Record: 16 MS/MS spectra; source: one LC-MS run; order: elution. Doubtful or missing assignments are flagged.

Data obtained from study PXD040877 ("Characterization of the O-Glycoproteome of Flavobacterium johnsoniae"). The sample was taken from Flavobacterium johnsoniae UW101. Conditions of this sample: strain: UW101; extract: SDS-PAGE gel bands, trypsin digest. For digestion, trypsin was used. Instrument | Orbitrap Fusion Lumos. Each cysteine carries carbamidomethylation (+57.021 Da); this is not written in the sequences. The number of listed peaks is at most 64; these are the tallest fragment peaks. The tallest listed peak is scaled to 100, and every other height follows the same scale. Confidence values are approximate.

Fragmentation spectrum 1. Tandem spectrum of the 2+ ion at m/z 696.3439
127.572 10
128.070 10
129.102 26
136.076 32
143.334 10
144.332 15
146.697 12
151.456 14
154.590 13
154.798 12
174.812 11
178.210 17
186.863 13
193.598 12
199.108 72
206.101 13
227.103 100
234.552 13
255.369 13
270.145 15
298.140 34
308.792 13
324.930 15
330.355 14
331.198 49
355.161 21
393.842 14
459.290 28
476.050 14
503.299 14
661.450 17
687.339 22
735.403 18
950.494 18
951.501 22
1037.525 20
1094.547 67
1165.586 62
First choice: (+26)-EAAGSSQFEKPSK (good)
Calculated mass: 1390.6729 Da
Error: +0.3 ppm
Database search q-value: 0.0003
Species: Flavobacterium johnsoniae
What each peak is: 227.103 (b2); 199.108 (a2); 1094.547 (y10); 1165.586 (y11); 331.198 (y3); 298.140 (b3); 459.290 (y4); 129.102 (y1-H2O); 687.339 (prec-H2O++); 355.161 (b4); 1037.525 (y9); 950.494 (y8); 735.403 (y6); 270.145 (a3); 128.070 (a1)

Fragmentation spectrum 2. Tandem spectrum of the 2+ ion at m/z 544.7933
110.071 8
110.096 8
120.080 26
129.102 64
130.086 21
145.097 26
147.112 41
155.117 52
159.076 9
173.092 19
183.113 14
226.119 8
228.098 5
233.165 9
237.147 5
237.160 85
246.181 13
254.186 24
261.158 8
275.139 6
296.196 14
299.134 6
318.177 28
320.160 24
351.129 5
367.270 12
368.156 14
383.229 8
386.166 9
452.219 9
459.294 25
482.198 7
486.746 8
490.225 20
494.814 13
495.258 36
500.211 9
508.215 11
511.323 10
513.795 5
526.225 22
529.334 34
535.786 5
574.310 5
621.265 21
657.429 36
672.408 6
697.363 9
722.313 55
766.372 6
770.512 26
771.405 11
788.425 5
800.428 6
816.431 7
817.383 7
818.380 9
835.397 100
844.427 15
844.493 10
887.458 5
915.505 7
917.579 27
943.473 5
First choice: (+26)-VKLTMGDGNK (fair)
What each peak is: 835.397 (y8); 237.160 (b2-NH3); 129.102 (y1-H2O); 722.313 (y7); 147.112 (y1); 318.177 (y3); 254.186 (b2); 621.265 (y6); 130.086 (y1-NH3); 490.225 (y5); 367.270 (b3); 771.405 (b7); 261.158 (y2); 817.383 (y8-H2O); 535.786 (prec-H2O++)

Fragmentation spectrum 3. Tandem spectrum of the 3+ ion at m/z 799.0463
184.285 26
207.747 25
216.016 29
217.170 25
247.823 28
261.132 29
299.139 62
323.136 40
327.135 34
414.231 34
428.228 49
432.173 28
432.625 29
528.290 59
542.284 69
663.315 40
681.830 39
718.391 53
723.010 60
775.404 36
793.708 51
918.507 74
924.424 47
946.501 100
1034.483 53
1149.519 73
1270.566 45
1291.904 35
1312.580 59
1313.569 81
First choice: LDYRN(deam)GLIHYDSGDNSANNKK (good)
Calculated mass: 2394.1200 Da
Error: -1.2 ppm
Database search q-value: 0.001
Species: Flavobacterium johnsoniae
What each peak is: 946.501 (b8); 918.507 (a8); 1149.519 (y11); 542.284 (b9++); 723.010 (y19+++); 1312.580 (y12); 1034.483 (y10); 428.228 (int(ANNK)); 924.424 (y17++); 663.315 (b5); 775.404 (y7)

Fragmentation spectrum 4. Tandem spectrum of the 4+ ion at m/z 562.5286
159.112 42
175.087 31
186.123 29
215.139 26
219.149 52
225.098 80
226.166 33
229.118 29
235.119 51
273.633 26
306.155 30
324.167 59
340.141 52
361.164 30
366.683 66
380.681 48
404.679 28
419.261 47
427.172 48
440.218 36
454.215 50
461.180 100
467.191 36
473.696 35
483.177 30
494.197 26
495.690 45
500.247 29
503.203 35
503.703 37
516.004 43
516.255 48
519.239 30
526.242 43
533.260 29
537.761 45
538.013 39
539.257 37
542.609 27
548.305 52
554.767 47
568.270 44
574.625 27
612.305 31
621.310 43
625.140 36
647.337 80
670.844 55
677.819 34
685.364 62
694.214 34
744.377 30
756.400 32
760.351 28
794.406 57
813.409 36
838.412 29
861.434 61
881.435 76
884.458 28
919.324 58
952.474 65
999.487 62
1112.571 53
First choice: VSHW(ox)PHFVEIDQAHESGKK (fair)
What each peak is: 999.487 (y9); 685.364 (y6); 861.434 (y15++); 324.167 (b3); 670.844 (y12++); 1112.571 (y10); 548.305 (y5); 454.215 (b7++); 516.255 (y17++++ 13C); 427.172 (int(SHW(ox))); 380.681 (b6++); 419.261 (y4); 537.761 (y18++++); 568.270 (b9++); 526.242 (b4); 516.004 (y17++++); 621.310 (y11++); 159.112 (a2); 538.013 (y18++++ 13C); 756.400 (y7); 612.305 (y11-H2O++); 306.155 (b3-H2O); 744.377 (y13++); 500.247 (y9++); 760.351 (b6); 884.458 (y8); 574.625 (y15+++)

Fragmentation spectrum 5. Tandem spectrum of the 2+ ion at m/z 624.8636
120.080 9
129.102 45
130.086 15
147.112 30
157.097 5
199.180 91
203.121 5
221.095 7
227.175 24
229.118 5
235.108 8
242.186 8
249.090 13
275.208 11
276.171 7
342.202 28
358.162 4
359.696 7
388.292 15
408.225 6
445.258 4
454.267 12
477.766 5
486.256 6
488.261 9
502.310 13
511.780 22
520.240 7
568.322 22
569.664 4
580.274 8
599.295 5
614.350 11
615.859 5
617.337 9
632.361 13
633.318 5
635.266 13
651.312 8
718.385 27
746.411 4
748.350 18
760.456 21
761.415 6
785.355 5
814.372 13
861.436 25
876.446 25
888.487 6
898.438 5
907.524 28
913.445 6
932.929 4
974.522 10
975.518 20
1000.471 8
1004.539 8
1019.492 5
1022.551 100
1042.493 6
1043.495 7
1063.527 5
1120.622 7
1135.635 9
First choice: LIDFKQ(deam)DLKK (firm)
Calculated mass: 1247.7125 Da
Error: +0.1 ppm
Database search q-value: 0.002
Species: Flavobacterium johnsoniae
What each peak is: 1022.551 (y8); 199.180 (a2); 129.102 (y1-H2O); 147.112 (y1); 342.202 (b3); 907.524 (y7); 861.436 (b7); 227.175 (b2); 568.322 (y9++); 511.780 (y8++); 760.456 (y6); 388.292 (y3); 130.086 (y1-NH3); 632.361 (y5); 454.267 (y7++); 275.208 (y2); 614.350 (y5-H2O); 974.522 (b8); 1135.635 (y9); 120.080 (immonium F); 242.186 (int(LK)); 1004.539 (y8-H2O); 520.240 (int(DFKQ(deam))); 276.171 (int(FK)); 486.256 (int(KQ(deam)DL)); 615.859 (prec-H2O++); 229.118 (int(ID)); 746.411 (b6); 445.258 (y7-H2O++); 358.162 (int(Q(deam)DL))

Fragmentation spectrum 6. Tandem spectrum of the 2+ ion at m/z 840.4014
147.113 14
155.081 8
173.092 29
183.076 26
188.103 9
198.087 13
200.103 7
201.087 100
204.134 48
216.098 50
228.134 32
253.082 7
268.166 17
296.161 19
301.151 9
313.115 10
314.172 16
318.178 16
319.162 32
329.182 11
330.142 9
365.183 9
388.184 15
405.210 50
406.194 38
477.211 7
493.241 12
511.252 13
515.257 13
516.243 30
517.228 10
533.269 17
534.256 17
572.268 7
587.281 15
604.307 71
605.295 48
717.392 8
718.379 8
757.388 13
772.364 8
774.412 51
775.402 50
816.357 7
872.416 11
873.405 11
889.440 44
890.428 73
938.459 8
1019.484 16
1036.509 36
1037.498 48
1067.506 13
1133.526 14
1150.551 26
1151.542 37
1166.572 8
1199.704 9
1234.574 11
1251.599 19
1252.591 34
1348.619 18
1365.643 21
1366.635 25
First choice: EAINTNFDGIAQSN(deam)GK (good)
Calculated mass: 1678.7798 Da
Error: +5.0 ppm
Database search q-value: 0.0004
Species: Flavobacterium johnsoniae
What each peak is: 201.087 (b2); 890.428 (y9); 775.402 (y8); 216.098 (int(NT)); 1037.498 (y10); 204.134 (y2); 605.295 (y6); 406.194 (y4); 1151.542 (y11); 1252.591 (y12); 228.134 (int(IN)); 319.162 (y3); 516.243 (y5-H2O); 173.092 (a2); 183.076 (b2-H2O); 1366.635 (y13); 296.161 (b3-H2O); 1348.619 (y13-H2O); 534.256 (y5); 314.172 (b3); 1019.484 (y10-H2O); 388.184 (y4-H2O); 587.281 (y6-H2O); 1133.526 (y11-H2O); 147.113 (y1); 198.087 (int(NT-H2O)); 511.252 (b5-H2O); 757.388 (y8-H2O); 873.405 (y9-NH3); 329.182 (int(INT)); 872.416 (y9-H2O); 1234.574 (y12-H2O); 517.228 (y5-NH3); 301.151 (y3-H2O); 330.142 (int(NTN)); 188.103 (int(NT-CO)); 718.379 (y7); 772.364 (b7-H2O); 477.211 (int(NTNF)); 200.103 (int(AQ))

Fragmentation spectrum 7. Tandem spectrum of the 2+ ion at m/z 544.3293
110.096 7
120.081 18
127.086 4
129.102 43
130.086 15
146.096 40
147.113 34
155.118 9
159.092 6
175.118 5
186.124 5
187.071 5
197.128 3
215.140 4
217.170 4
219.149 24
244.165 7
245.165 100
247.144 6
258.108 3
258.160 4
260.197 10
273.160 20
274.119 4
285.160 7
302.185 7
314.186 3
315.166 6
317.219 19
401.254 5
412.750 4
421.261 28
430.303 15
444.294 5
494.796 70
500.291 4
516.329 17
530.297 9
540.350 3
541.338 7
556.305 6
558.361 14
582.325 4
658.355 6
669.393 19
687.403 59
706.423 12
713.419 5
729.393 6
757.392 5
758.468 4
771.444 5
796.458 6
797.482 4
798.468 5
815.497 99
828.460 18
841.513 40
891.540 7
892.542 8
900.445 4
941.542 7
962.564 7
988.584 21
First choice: no confident match

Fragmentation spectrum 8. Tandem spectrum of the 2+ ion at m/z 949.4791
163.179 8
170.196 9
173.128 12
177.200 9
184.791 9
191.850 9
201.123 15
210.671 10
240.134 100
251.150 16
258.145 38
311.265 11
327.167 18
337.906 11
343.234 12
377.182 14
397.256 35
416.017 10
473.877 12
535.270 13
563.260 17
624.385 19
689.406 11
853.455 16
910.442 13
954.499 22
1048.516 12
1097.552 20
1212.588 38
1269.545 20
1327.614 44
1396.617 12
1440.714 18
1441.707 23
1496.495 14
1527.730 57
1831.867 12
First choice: GSLISLDDE(me)TNDNLHLK (good)
Calculated mass: 1896.9429 Da
Error: +0.4 ppm
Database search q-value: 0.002
Species: Flavobacterium johnsoniae
What each peak is: 240.134 (b3-H2O); 1527.730 (y13); 1327.614 (y11); 258.145 (b3); 1212.588 (y10); 397.256 (y3); 954.499 (y8); 1097.552 (y9); 624.385 (y5); 251.150 (int(LH)); 853.455 (y7); 201.123 (int(SL)); 173.128 (int(SL-CO))

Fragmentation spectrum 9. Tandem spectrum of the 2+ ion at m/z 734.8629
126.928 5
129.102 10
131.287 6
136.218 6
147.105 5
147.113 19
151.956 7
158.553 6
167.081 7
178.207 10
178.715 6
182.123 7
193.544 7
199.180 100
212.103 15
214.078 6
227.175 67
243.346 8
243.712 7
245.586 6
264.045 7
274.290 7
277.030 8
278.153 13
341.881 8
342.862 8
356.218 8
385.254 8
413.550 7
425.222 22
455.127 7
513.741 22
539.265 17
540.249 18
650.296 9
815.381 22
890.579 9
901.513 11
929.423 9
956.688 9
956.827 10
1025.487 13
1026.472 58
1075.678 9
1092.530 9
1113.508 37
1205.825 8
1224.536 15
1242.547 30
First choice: LLESPNFQN(deam)FMK (fair); alternatively LLESPNFQ(deam)NFMK (speculative); alternatively LLESPN(deam)FQNFMK (speculative)
Same sequence; the site is what is uncertain.
Species: Flavobacterium johnsoniae
What each peak is under the best match: 199.180 (a2); 227.175 (b2); 1026.472 (y8); 1113.508 (y9); 1242.547 (y10); 815.381 (y6); 425.222 (y3); 513.741 (y8++); 147.113 (y1); 540.249 (y4); 212.103 (int(PN)); 1224.536 (y10-H2O); 278.153 (y2); 129.102 (y1-H2O); 929.423 (y7); 356.218 (b3)

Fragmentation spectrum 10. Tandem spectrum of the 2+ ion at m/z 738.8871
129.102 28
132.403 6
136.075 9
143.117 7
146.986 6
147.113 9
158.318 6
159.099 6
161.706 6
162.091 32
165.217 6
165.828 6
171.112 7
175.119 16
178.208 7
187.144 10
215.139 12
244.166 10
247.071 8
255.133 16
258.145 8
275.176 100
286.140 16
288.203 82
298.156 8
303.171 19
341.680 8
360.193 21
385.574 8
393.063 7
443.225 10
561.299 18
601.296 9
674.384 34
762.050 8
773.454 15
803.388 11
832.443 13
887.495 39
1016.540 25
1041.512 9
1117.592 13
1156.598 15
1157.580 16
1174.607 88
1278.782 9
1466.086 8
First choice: (+26)-LYGTENVIASDIR (fair)
What each peak is: 275.176 (a2); 1174.607 (y11); 288.203 (y2); 887.495 (y8); 674.384 (y6); 1016.540 (y9); 360.193 (b3); 303.171 (b2); 561.299 (y5); 175.119 (y1); 1157.580 (y11-NH3); 1156.598 (y11-H2O); 773.454 (y7); 1117.592 (y10); 803.388 (b7); 443.225 (b4-H2O); 136.075 (immonium Y)

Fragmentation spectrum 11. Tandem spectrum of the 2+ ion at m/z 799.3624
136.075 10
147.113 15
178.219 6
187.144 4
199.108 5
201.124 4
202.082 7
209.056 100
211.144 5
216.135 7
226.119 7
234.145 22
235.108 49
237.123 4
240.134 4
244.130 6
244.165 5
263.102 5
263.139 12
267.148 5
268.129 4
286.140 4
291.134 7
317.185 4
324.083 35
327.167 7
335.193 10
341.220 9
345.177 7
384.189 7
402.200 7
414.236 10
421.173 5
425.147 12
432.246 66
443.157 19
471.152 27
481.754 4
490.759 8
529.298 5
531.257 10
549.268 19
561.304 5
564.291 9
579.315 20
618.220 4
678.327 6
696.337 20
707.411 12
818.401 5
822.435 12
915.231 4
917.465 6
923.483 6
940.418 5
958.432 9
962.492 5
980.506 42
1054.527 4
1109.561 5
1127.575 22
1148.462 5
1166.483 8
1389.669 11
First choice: ADDFFGTDKFPTSK with a sodium ion in place of a proton (+21.982 Da); the site is not settled (good)
Species: Flavobacterium johnsoniae
What each peak is: 209.056 (b2); 432.246 (y4); 235.108 (int(DF-CO)); 980.506 (y9); 324.083 (b3); 471.152 (b4); 1127.575 (y10); 234.145 (y2); 579.315 (y5); 443.157 (a4); 147.113 (y1); 707.411 (y6); 822.435 (y7); 1389.669 (y12); 414.236 (y4-H2O); 335.193 (y3); 564.291 (y10++); 1166.483 (b10); 490.759 (y9++); 402.200 (int(GTDK)); 216.135 (y2-H2O); 345.177 (int(TDK)); 327.167 (int(TDK-H2O)); 923.483 (y8); 244.130 (int(DK)); 263.102 (int(DF)); 199.108 (int(PT)); 962.492 (y9-H2O); 421.173 (int(FGTD)); 1148.462 (b10-H2O); 561.304 (y5-H2O); 1109.561 (y10-H2O); 618.220 (b5); 317.185 (y3-H2O); 481.754 (y9-H2O++); 286.140 (int(PTS)); 268.129 (int(PTS-H2O))

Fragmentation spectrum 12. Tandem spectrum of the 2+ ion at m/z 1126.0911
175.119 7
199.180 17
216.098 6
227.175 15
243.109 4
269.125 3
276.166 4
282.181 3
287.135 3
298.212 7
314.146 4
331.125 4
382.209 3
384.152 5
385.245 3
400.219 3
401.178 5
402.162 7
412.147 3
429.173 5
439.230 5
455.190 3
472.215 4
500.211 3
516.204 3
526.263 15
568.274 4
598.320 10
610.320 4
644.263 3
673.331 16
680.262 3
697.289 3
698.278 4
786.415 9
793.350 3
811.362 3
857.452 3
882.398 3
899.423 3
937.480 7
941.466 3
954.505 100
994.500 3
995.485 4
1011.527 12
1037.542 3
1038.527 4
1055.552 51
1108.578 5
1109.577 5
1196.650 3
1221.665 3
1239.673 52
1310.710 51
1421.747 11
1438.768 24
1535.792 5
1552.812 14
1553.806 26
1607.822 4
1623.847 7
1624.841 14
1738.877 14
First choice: IIASQN(deam)ANQALATPALFSYTR (tentative); alternatively IIASQNAN(deam)QALATPALFSYTR (speculative)
Same sequence; the site is what is uncertain.
Species: Flavobacterium johnsoniae
What each peak is under the best match: 954.505 (y8); 1239.673 (y11); 1055.552 (y9); 1310.710 (y12); 1553.806 (y14 13C); 1438.768 (y13); 199.180 (a2); 673.331 (y5); 227.175 (b2); 526.263 (y4); 1552.812 (y14); 1738.877 (y16); 1421.747 (y13-NH3); 786.415 (y6); 298.212 (b3); 937.480 (y8-NH3); 175.119 (y1); 1623.847 (y15); 402.162 (int(ASQN(deam))); 216.098 (int(SQ)); 439.230 (y3); 1535.792 (y14-NH3); 429.173 (int(QN(deam)AN)); 314.146 (int(ANQ)); 276.166 (y2); 995.485 (b10-NH3); 610.320 (b6-H2O); 243.109 (int(NQ)); 1038.527 (y9-NH3); 331.125 (int(SQN(deam))); 400.219 (int(IASQ)); 282.181 (int(PAL)); 941.466 (b9); 1221.665 (y11-H2O); 287.135 (int(ASQ)); 1037.542 (y9-H2O); 857.452 (y7); 269.125 (int(ASQ-H2O)); 385.245 (b4); 994.500 (b10-H2O)

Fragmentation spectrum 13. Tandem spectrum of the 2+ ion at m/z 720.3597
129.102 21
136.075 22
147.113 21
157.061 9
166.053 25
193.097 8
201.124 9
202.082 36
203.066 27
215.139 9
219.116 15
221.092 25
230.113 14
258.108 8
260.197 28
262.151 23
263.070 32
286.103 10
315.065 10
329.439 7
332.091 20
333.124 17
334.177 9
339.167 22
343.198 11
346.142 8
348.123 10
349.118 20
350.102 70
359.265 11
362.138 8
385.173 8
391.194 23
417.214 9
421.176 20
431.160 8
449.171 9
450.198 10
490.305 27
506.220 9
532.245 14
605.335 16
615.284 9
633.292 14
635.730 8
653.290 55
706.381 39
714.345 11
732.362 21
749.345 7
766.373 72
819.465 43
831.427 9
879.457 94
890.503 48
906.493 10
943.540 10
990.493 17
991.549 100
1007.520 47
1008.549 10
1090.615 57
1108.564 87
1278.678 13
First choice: SN(deam)M(ox)VTALTDMVIK (firm)
Calculated mass: 1438.7048 Da
Error: +0.1 ppm
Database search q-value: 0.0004
Species: Flavobacterium johnsoniae
What each peak is: 991.549 (y9); 350.102 (b3); 1090.615 (y10); 890.503 (y8); 819.465 (y7); 706.381 (y6); 260.197 (y2); 490.305 (y4); 203.066 (b2); 147.113 (y1); 129.102 (y1-H2O); 421.176 (a4); 332.091 (b3-H2O); 605.335 (y5); 359.265 (y3); 348.123 (int(TDM)); 286.103 (b3-CH4SO); 449.171 (b4); 385.173 (b4-CH4SO); 346.142 (int(DMV)); 431.160 (b4-H2O); 362.138 (int(N(deam)M(ox)V))

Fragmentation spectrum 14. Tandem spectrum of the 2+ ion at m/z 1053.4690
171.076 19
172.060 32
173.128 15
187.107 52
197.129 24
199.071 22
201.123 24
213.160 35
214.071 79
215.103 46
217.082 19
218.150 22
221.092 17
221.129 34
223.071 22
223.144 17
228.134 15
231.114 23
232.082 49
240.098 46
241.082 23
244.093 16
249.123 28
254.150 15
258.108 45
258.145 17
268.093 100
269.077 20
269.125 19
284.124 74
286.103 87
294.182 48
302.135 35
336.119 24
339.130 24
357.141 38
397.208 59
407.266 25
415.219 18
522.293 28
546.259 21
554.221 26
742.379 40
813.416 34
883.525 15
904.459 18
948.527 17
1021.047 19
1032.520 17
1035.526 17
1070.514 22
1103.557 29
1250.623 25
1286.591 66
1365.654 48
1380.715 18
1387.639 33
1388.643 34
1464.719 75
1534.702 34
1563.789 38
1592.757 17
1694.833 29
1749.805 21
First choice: (ac)-NEAGGTFTSEEQAGYDLFK (tentative)
What each peak is: 268.093 (b2-H2O); 286.103 (b2); 1286.591 (y11); 294.182 (y2); 258.108 (a2); 742.379 (y6); 357.141 (b3); 1388.643 (y12 13C); 813.416 (y7); 1534.702 (y13); 1387.639 (y12); 522.293 (y4); 554.221 (b6-H2O); 407.266 (y3); 336.119 (int(GYD)); 339.130 (b3-H2O); 1070.514 (y9); 1749.805 (y16); 269.077 (b2-NH3)

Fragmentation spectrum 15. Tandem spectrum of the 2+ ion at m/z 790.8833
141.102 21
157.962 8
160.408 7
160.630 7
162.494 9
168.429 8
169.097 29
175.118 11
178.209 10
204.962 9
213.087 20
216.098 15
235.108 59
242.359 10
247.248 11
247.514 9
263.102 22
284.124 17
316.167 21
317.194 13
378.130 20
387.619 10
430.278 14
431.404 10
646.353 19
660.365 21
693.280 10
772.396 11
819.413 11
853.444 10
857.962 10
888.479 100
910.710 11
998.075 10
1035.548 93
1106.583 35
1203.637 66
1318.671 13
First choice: DFDPAFVE(me)SELAAR (tentative); alternatively DFDPAFVESE(me)LAAR (speculative)
Same sequence; the site is what is uncertain.
Species: Flavobacterium johnsoniae
What each peak is under the best match: 888.479 (y8); 1035.548 (y9); 1203.637 (y11); 235.108 (a2); 1106.583 (y10); 169.097 (int(PA)); 263.102 (b2); 141.102 (int(PA-CO)); 316.167 (int(PAF)); 378.130 (b3); 213.087 (int(DP)); 646.353 (y6); 284.124 (int(DPA)); 430.278 (y4); 317.194 (y3); 1318.671 (y12); 175.118 (y1)

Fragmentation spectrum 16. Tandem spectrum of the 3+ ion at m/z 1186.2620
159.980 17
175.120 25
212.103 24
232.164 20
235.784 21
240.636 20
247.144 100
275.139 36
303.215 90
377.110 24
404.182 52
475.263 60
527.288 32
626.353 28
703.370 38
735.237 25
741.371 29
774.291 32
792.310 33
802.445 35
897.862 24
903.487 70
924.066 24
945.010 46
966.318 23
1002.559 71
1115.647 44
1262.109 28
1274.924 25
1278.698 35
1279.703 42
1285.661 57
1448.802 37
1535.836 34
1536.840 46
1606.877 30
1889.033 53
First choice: (+26)-TFETDGDFNQNIFLPNAASGLYLVTVIDGDKR (good)
Calculated mass: 3555.7522 Da
Error: +3.4 ppm
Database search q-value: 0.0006
Species: Flavobacterium johnsoniae
What each peak is: 247.144 (a2); 303.215 (y2); 1002.559 (y9); 903.487 (y8); 475.263 (y4); 1889.033 (y18); 404.182 (b3); 1536.840 (y14 13C); 945.010 (y18++); 1115.647 (y10); 1279.703 (y11 13C); 703.370 (y6); 1448.802 (y13); 275.139 (b2); 802.445 (y7); 1278.698 (y11); 1535.836 (y14); 792.310 (b7); 774.291 (b7-H2O); 1606.877 (y15); 175.120 (y1); 212.103 (int(PN))